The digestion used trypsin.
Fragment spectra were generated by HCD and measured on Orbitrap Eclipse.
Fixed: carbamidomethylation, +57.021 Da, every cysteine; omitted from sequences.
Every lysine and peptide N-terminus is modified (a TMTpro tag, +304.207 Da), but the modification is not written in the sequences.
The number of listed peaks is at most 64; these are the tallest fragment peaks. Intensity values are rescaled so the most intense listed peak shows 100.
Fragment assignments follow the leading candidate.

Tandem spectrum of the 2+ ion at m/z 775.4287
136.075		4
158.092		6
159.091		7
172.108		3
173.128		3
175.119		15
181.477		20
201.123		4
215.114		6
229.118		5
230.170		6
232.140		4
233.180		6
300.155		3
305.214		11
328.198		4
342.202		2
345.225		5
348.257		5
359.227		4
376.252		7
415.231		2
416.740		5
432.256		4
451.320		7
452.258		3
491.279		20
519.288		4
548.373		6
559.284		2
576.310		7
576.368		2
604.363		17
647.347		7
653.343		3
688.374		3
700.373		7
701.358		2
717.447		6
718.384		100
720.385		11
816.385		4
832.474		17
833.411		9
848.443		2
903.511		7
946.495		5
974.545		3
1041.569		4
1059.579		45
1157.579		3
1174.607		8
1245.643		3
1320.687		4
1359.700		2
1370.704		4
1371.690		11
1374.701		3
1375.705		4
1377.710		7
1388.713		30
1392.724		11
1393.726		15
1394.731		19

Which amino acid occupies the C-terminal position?
It is arginine (R).

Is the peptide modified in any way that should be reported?
No, none to report.

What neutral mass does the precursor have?
1548.843 Da, i.e. (m/z − 1.00728) × 2.

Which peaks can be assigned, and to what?
175.12 y1 | 232.14 y2 | 345.23 y3 | 432.26 y4 | 519.29 y5 | 576.31 y6 | 647.35 y7 | 718.38 y8 | 833.41 y9 | 946.50 y10 | 1059.58 y11 | 1174.61 y12 | 376.25 b1 | 491.28 b2 | 604.36 b3 | 717.45 b4 | 832.47 b5 | 903.51 b6 | 974.55 b7 | 158.09 y1-NH3 | 215.11 y2-NH3 | 328.20 y3-NH3 | 415.23 y4-NH3 | 559.28 y6-NH3 | 700.37 y8-H2O | 701.36 y8-NH3 | 816.39 y9-NH3 | 1041.57 y11-H2O | 1157.58 y12-NH3 | 348.26 a1 | 576.37 a3 | 173.13 int(SL-CO) | 201.12 int(SL) | 229.12 int(DL) | 300.16 int(IDA) | 342.20 int(DLI) | 305.21 cleaved tag

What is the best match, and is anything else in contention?
ADLIDAAGSSLGR [secure, 99%]